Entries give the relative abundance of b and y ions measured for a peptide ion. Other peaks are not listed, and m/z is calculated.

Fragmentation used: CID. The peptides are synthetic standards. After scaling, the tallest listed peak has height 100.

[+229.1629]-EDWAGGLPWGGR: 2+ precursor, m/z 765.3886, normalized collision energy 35
289.162;2% "y(3)"
359.213;13% "b(1)"
474.240;87% "b(2)"
475.241;8% "y(4)"
572.294;24% "y(5)"
660.319;15% "b(3)"
685.378;4% "y(6)"
731.356;14% "b(4)"
742.399;8% "y(7)"
788.378;7% "b(5)"
799.421;25% "y(8)"
845.399;31% "b(6)"
870.458;24% "y(9)"
958.483;52% "b(7)"
1055.536;14% "b(8)"
1056.537;100% "y(10)"
1171.564;20% "y(11)"
1241.615;4% "b(9)"
1298.637;2% "b(10)"
1355.658;4% "b(11)"

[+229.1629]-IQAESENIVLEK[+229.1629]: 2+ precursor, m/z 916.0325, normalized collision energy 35
343.254;42% "b(1)"
376.276;73% "y(1)"
471.313;63% "b(2)"
472.803;9% "y(6)²⁺"
505.318;56% "y(2)"
542.350;33% "b(3)"
618.402;100% "y(3)"
671.393;85% "b(4)"
717.471;87% "y(4)"
758.425;25% "b(5)"
830.555;30% "y(5)"
887.467;52% "b(6)"
944.598;47% "y(6)"
1001.510;78% "b(7)"
1073.640;23% "y(7)"
1114.594;98% "b(8)"
1160.672;85% "y(8)"
1213.663;94% "b(9)"
1289.715;38% "y(9)"
1326.747;43% "b(10)"
1360.752;49% "y(10)"
1455.789;50% "b(11)"
1488.811;50% "y(11)"

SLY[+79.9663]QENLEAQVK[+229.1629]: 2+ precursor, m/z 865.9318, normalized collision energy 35
376.276;80% "y(1)"
444.153;9% "b(3)"
458.787;11% "y(6)²⁺"
475.344;24% "y(2)"
515.808;5% "y(7)²⁺"
572.212;9% "b(4)"
603.403;23% "y(3)"
644.359;30% "y(9)²⁺"
674.440;45% "y(4)"
701.254;17% "b(5)"
765.874;34% "y(10)²⁺"
803.482;100% "y(5)"
815.297;20% "b(6)"
822.416;29% "y(11)²⁺"
916.567;20% "y(6)"
928.381;30% "b(7)"
1030.609;34% "y(7)"
1057.424;19% "b(8)"
1128.461;12% "b(9)"
1159.652;18% "y(8)"
1256.520;28% "b(10)"
1287.711;14% "y(9)"
1355.588;45% "b(11)"
1530.740;3% "y(10)"

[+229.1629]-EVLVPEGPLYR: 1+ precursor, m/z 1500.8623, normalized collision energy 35
458.281;13% "b(2)"
548.319;5% "y(4)"
571.365;49% "b(3)"
605.341;100% "y(5)"
670.434;81% "b(4)"
767.486;1% "b(5)"
831.436;24% "y(7)"
896.529;14% "b(6)"
930.504;10% "y(8)"
953.551;6% "b(7)"
1043.588;8% "y(9)"
1050.603;1% "b(8)"
1142.657;99% "y(10)"
1163.687;10% "b(9)"
1326.751;32% "b(10)"

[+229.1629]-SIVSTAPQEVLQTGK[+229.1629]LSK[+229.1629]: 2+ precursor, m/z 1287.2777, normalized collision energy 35
376.276;2% "y(1)"
430.286;6% "b(2)"
463.308;4% "y(2)"
529.355;17% "b(3)"
576.392;4% "y(3)"
616.387;13% "b(4)"
716.469;4% "y(9)²⁺"
717.434;15% "b(5)"
780.990;4% "y(10)²⁺"
788.472;41% "b(6)"
893.546;22% "y(12)²⁺"
929.064;10% "y(13)²⁺"
933.650;6% "y(4)"
979.588;6% "y(14)²⁺"
990.671;19% "y(5)"
999.585;8% "b(15)²⁺"
1013.583;3% "b(8)"
1023.104;7% "y(15)²⁺"
1056.127;7% "b(16)²⁺"
1072.638;10% "y(16)²⁺"
1091.719;21% "y(6)"
1099.643;8% "b(17)²⁺"
1129.180;14% "y(17)²⁺"
1142.625;16% "b(9)"
1219.777;17% "y(7)"
1241.694;19% "b(10)"
1332.861;21% "y(8)"
1354.778;15% "b(11)"
1431.930;12% "y(9)"
1482.837;12% "b(12)"
1560.973;5% "y(10)"
1583.884;6% "b(13)"
1640.906;2% "b(14)"
1786.084;100% "y(12)"
1857.121;21% "y(13)"
1958.169;8% "y(14)"
1998.164;9% "b(15)"

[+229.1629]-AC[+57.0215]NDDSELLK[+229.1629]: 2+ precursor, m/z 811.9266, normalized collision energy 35
301.207;14% "b(1)"
376.276;71% "y(1)"
461.238;2% "b(2)"
489.360;33% "y(2)"
575.281;3% "b(3)"
602.444;56% "y(3)"
661.827;2% "y(9)²⁺"
690.308;29% "b(4)"
731.486;13% "y(4)"
805.335;64% "b(5)"
818.518;100% "y(5)"
892.367;10% "b(6)"
933.545;30% "y(6)"
1021.409;46% "b(7)"
1048.572;13% "y(7)"
1134.494;39% "b(8)"
1162.615;8% "y(8)"
1247.578;46% "b(9)"
1322.646;17% "y(9)"